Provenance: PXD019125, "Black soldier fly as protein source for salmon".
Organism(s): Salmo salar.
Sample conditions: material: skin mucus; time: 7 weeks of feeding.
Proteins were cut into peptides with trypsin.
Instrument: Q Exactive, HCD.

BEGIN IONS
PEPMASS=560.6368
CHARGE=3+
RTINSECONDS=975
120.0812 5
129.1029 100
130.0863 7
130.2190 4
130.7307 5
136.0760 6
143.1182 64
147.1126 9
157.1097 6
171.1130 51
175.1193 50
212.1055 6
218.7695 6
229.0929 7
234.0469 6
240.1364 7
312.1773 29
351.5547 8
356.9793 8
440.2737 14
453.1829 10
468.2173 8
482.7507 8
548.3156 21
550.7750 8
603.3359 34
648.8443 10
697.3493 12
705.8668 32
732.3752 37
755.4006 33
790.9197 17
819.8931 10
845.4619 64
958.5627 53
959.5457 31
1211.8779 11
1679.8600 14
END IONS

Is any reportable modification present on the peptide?
No.

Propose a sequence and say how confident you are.
1. VAVNNSHLLEYKHR (0.99)

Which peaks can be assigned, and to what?
175.1193,y1
312.1773,y2
440.2737,y3
603.3359,y4
732.3752,y5
845.4619,y6
648.8443,y10 2+
705.8668,y11 2+
755.4006,y12 2+
790.9197,y13 2+
171.1130,b2
157.1097,y1-H2O
697.3493,y11-NH3 2+
143.1182,a2
229.0929,NN internal
453.1829,NNSH internal
136.0760,immonium Y

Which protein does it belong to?
Galectin (lgals3b, A0A1S3RDP5), residues 214 to 227.

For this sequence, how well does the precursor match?
Against the calculated m/z of 560.6374, the error is -1.1 ppm.